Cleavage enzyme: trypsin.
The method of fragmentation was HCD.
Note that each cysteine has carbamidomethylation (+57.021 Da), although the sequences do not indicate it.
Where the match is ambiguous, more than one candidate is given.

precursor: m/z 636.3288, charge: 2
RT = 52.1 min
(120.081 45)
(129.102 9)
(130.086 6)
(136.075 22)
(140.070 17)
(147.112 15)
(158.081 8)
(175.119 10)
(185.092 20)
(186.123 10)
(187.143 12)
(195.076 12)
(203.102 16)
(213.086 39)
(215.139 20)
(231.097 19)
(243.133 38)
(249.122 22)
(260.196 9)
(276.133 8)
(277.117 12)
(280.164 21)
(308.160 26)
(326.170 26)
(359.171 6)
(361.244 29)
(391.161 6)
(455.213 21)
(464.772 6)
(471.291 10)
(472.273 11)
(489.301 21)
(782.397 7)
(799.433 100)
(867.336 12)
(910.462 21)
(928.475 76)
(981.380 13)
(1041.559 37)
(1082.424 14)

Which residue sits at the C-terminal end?
Lysine, written K.

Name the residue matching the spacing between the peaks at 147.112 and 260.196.
The gap amounts to 113.084; the matching residue is leucine or isoleucine (L/I) at residue mass 113.084.

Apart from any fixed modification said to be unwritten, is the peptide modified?
Yes. To report: deamidation on Q4.

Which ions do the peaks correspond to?
147.11 y1 | 260.20 y2 | 361.24 y3 | 489.30 y4 | 799.43 y6 | 928.48 y7 | 1041.56 y8 | 231.10 b2 | 129.10 y1-H2O | 130.09 y1-NH3 | 471.29 y4-H2O | 472.27 y4-NH3 | 910.46 y7-H2O | 213.09 b2-H2O | 326.17 b3-H2O | 455.21 b4-H2O | 203.10 a2 | 187.14 internal TL-CO | 215.14 internal TL | 243.13 internal LQ(deam) | 276.13 internal FQ | 120.08 imm(F) | 136.08 imm(Y)

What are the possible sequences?
ETLQ(deam)YFQTLK
Certainty: confident, 99%
Could also be: -